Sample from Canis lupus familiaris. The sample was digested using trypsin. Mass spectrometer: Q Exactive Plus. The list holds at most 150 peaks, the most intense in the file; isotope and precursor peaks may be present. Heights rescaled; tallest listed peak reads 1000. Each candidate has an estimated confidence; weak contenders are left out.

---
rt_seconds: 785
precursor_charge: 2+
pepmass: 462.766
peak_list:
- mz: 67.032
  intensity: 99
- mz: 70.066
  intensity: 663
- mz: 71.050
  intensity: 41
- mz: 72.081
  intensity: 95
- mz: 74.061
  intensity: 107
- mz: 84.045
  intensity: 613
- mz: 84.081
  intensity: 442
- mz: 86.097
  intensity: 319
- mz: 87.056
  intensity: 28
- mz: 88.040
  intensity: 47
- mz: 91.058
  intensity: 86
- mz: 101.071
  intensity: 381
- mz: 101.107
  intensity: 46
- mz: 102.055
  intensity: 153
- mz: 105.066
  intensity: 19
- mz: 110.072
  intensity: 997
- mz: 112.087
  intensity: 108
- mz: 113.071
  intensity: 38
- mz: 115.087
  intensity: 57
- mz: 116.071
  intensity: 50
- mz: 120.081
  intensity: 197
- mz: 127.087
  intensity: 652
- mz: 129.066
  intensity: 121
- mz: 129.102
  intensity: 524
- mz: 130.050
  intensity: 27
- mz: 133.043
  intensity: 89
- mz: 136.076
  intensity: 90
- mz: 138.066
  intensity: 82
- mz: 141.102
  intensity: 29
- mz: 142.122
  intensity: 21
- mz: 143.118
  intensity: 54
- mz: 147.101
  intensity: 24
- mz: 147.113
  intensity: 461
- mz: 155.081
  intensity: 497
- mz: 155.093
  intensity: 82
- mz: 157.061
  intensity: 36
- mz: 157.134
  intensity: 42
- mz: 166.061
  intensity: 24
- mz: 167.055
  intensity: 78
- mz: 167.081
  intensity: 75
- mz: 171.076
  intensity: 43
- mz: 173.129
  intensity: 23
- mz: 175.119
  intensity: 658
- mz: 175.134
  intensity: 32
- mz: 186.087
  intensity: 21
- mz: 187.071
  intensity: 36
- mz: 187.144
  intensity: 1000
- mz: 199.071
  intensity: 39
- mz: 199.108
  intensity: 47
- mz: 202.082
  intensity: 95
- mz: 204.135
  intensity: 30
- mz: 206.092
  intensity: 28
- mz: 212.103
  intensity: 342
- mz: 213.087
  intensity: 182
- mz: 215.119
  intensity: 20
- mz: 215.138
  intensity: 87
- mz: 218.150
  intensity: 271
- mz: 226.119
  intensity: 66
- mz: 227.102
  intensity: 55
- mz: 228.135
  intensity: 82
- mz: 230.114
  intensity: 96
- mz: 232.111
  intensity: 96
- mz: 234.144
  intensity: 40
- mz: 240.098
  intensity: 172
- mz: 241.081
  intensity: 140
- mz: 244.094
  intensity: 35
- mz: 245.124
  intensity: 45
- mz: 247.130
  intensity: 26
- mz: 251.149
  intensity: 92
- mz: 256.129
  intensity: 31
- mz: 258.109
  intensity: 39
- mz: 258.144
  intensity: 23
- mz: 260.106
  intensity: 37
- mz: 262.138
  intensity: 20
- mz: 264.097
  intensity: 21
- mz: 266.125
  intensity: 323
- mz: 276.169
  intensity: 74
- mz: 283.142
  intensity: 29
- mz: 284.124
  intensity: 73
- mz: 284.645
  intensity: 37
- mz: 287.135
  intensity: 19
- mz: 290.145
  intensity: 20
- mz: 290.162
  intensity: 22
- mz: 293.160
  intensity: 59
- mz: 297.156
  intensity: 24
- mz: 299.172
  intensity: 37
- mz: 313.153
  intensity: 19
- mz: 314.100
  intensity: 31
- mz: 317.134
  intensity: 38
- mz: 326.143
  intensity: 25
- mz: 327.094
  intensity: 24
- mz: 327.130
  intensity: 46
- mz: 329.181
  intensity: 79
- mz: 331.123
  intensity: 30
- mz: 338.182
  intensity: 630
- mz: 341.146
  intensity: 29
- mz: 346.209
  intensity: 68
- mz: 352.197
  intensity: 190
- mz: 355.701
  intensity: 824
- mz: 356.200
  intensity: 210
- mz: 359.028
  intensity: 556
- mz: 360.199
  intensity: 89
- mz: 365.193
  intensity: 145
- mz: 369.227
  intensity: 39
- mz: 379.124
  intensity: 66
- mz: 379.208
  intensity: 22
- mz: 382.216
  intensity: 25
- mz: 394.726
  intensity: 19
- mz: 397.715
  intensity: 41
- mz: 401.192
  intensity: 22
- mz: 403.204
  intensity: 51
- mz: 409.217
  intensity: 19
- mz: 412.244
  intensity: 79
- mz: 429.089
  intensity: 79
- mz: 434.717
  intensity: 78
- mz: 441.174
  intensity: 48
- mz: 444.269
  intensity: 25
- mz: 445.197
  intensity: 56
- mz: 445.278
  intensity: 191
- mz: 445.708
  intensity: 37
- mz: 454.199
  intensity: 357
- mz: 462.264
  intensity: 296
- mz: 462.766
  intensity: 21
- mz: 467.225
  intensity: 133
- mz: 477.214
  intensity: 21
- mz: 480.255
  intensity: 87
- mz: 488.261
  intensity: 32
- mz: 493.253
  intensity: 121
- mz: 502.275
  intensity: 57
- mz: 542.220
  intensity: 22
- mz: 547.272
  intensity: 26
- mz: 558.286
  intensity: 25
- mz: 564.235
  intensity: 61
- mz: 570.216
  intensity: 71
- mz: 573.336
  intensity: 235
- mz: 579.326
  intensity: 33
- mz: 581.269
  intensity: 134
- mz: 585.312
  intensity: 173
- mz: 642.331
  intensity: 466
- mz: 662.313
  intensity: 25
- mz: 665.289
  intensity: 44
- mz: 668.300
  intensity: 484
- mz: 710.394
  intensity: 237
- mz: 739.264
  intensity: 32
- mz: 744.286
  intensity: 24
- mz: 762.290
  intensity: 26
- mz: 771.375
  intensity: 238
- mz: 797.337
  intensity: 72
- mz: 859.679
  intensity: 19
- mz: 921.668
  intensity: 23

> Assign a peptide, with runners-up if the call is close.
TLHQVQAK
Estimated probability: 99%
Other candidates: none in contention

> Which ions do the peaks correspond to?
187.144  a2
110.072  Imm-H
355.701  y6++
84.045  Imm-Q-NH3
129.102  y1-H2O
147.113  y1
84.081  Imm-K-NH3
101.071  Imm-Q
86.097  Imm-L/I
218.150  y2
710.394  y6
573.336  y5
356.200  y6++ M+1
445.278  y4
352.197  b3
365.193  int(HQV)
493.253  int(HQVQ)
74.061  a1
72.081  Imm-V
215.138  b2
480.255  b4
329.181  y3-NH3
412.244  y7++
346.209  y3
101.107  Imm-K
299.172  int(VQA)
579.326  b5
379.208  int(LHQ)
462.766  precursor++
Likely co-fragmented peptide: GPEGPQGQR, 2+, precursor 463.23. Ions: b2 155.081, y1 175.119, b3 284.124, b4 341.146, y3 360.199, y4 488.261, y5 585.312, y6 642.331, y7 771.375